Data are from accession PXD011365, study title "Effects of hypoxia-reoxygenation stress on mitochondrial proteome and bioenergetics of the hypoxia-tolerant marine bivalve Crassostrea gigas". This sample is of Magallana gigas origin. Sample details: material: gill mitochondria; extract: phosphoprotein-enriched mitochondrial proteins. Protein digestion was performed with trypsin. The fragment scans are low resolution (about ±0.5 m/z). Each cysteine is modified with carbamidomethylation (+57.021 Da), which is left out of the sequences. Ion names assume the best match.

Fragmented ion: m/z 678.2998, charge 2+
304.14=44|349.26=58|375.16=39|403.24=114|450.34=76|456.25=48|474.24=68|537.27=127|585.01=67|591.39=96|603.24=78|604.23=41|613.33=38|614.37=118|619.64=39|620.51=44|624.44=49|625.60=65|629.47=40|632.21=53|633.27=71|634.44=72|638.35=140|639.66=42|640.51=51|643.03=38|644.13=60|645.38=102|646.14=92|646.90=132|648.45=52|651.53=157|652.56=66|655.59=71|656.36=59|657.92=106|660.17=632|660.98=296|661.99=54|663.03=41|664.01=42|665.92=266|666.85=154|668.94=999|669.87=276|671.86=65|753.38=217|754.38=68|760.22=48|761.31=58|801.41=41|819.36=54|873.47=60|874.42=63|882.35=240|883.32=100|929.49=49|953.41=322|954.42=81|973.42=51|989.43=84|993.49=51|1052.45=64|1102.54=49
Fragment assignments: prec-H2O(2+) = 668.94, y9 = 953.41, y8 = 882.35, y7 = 753.38, y6 = 638.35, y5 = 537.27, b4 = 403.24, y8+i = 883.32, y11(2+) = 591.39, b10-H2O = 989.43, y9+i = 954.42, b6 = 603.24, y4 = 450.34, y7+i = 754.38, b5 = 474.24, y10 = 1052.45, y3 = 349.26, b8 = 819.36, b5-H2O = 456.25, b3 = 304.14, b6+i = 604.23, b8-H2O = 801.41, a4 = 375.16
Assignment: SSEVAEDTSTSSR (prob. 0.99)
PTMs: none; Formula: C51H86N16O27; Calculated mass: 1354.5848 Da; Error: +0.2 ppm; Share of listed intensity explained: 45%; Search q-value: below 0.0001; Observed mass: 1354.585 Da; Residues whose order the peaks leave open: S11-R13